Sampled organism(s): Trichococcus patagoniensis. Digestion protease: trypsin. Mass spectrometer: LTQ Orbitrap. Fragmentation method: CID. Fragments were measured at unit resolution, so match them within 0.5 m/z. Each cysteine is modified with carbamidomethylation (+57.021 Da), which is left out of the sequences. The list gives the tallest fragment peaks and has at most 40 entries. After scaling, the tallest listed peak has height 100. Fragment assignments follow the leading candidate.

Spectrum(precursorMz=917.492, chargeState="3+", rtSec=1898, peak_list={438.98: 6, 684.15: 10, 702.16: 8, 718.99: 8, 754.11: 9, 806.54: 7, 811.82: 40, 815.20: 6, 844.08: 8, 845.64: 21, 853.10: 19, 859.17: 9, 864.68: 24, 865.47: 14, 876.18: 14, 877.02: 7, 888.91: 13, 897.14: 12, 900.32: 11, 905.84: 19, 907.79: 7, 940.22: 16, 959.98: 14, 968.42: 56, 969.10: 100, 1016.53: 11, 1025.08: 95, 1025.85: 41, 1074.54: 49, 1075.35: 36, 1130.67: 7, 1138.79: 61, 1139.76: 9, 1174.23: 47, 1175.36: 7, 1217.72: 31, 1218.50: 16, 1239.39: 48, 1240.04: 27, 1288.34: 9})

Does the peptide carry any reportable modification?
Nope.

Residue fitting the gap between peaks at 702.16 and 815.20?
The gap amounts to 113.04; the matching residue is leucine or isoleucine (L/I) at residue mass 113.08.

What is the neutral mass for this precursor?
Multiplying (m/z − 1.00728) by 3 gives a neutral mass of 2749.454 Da.

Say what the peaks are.
684.15: y18+++ or b8-H2O
702.16: b8
718.99: y12++
811.82: y14++
815.20: b9
876.18: y15++
888.91: y25+++
940.22: y16++
968.42: y17++
1016.53: y18-NH3++ or y18-H2O++
1025.08: y18++
1074.54: y19++
1138.79: y20++
1174.23: y21++
1217.72: y22++
1239.39: b24++

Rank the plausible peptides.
{"SAGTSAQVLGQEGKYTLVRLNSSEVR": "confident, 99%"}

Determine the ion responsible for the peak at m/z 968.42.
m/z 968.42: y17++, the last 17 residues (GQEGKYTLVRLNSSEVR), charge 2+.

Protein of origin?
Large ribosomal subunit protein uL2 (rplB, A0A2T5IPC1), residues 157 to 182.

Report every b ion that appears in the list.
b8, b9 and b24.

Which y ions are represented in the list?
y12, y14, y15, y16, y17, y18, y19, y20, y21, y22 and y25.